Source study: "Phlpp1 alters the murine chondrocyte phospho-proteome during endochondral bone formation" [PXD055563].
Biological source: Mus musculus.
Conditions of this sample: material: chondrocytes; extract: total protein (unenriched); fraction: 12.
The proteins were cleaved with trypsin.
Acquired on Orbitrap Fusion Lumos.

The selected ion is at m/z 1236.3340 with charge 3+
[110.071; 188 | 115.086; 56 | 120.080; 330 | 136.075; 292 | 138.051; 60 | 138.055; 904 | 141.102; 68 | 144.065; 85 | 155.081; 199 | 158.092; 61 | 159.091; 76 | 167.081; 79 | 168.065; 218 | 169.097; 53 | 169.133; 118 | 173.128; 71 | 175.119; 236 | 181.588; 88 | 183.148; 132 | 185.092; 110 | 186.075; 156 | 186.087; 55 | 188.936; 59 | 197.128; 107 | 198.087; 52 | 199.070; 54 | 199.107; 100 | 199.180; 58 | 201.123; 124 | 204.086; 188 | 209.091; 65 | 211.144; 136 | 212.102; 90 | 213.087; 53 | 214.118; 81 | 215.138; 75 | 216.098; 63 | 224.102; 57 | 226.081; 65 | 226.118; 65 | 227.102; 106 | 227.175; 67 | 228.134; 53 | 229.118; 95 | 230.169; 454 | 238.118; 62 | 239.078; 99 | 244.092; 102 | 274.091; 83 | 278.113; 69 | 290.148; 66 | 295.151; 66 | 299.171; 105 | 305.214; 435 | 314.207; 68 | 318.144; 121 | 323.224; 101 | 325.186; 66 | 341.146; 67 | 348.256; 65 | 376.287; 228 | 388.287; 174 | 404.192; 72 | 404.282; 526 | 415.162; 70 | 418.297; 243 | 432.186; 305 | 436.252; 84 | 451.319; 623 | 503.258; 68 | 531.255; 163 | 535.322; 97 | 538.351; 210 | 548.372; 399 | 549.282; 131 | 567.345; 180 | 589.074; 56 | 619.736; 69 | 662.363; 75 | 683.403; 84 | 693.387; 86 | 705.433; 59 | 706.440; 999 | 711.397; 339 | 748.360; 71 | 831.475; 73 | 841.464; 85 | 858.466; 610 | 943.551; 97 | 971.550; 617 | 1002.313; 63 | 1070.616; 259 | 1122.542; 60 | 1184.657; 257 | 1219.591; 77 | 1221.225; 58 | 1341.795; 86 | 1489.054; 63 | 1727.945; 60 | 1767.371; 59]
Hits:
* [TMTpro]-VYGSFLVNPEPGYNVSLLYDLENLPASK[TMTpro], 90%
Calculated monoisotopic mass: 3705.9791 Da
Mass error: +0.3 ppm
Matched intensity: 46%
Backbone bonds with an ion: 10 of 27
Source protein: Actin-related protein 2/3 complex subunit 2 (Arpc2, Q9CVB6)
Position in protein: 79-106
Peak labels:
451.319  y1
538.351  y2
706.440  y4
404.282  b1
567.345  b2
711.397  b4
858.466  b5
971.550  b6
1070.616  b7
1184.657  b8
831.475  y12-H2O(2+)
693.387  b4-H2O
376.287  a1
683.403  a4
943.551  a6
314.207  internal-SLL
318.144  internal-PGY
325.186  internal-NLP
341.146  internal-NPE
432.186  internal-PGYN
531.255  internal-PGYNV
120.080  imm. F
136.075  imm. Y
305.214  whole tag